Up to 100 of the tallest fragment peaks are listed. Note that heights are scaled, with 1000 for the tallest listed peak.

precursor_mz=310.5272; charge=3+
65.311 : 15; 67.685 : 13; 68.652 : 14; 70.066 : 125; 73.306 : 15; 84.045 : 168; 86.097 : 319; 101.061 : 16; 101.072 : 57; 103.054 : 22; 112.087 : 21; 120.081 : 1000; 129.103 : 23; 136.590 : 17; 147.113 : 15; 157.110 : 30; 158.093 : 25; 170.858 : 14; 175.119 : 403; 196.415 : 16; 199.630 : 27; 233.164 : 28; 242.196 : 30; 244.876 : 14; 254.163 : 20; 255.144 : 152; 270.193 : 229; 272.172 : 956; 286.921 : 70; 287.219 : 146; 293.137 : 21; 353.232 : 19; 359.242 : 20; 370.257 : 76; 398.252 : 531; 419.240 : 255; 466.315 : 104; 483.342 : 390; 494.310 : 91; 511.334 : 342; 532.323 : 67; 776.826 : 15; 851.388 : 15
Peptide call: LRQLFPR (98%)
Precursor mass error: -1.0 ppm
Share of listed intensity explained: 90%
Protein match: Branched-chain-amino-acid aminotransferase (BJF96_g2961, A0A2J8DJJ2)
Residues: 2-8
Neutral mass: 928.560 Da
Residues whose order the peaks leave open: L1-R2
Interpreted peaks: 175.119 is y1; 272.172 is y2; 136.590 is y2^2; 419.240 is y3; 532.323 is y4; 270.193 is b2; 398.252 is b3; 199.630 is b3^2; 511.334 is b4; 157.110 is y1-18; 158.093 is y1-17; 254.163 is y2-18; 255.144 is y2-17; 494.310 is b4-17; 242.196 is a2; 370.257 is a3; 483.342 is a4; 70.066 is immonium P; 84.045 is immonium Q-17; 86.097 is immonium L/I; 101.072 is immonium Q; 112.087 is immonium R-17; 120.081 is immonium F

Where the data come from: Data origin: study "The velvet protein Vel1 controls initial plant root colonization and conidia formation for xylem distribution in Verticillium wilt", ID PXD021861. Derived from Verticillium dahliae JR2. Conditions of this sample: strain: JR2; material: mycelium; medium: potato dextrose medium; time: 72 h growth; extract: GFP-Trap affinity pull-down. The peptides result from digestion with trypsin. Instrument = Q Exactive HF. The peak lists were processed by MaxQuant, which moves fragments of known charge to their 1+ m/z.